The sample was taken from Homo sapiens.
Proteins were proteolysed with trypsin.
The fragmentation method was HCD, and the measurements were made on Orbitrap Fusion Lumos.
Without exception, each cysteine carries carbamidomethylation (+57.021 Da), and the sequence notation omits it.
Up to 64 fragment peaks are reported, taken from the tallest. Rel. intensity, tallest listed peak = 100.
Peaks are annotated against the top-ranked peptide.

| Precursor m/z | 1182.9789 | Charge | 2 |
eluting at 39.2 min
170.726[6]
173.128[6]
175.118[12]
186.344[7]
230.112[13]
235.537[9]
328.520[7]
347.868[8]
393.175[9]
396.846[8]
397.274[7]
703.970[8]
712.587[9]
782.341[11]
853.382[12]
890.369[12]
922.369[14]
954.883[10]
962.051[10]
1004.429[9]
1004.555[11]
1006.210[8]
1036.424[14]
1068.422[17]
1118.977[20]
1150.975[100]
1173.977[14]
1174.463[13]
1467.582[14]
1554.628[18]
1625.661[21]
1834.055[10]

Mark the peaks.
175.118 (y1 +R) | 782.341 (y5) | 853.382 (y6 +A) | 1467.582 (y11) | 1554.628 (y12 +S) | 1625.661 (y13 +A) | 922.369 (y15²⁺ +AM[Oxidation]) | 1068.422 (y17²⁺ +YE) | 230.112 (b2 +TQ) | 393.175 (b3 +Y) | 890.369 (y15-CH4SO²⁺) | 1036.424 (y17-CH4SO²⁺) | 1150.975 (p-CH4SO²⁺) | 1173.977 (p-H2O²⁺) | 1174.463 (p-NH3²⁺)

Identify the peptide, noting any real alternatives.
TQYEAM[Oxidation]ASSNM[Oxidation]HEAEEWYR
Conf.: 99%

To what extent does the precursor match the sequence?
Calculated m/z: 1182.9784; error: +0.4 ppm.

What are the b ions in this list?
b2 and b3.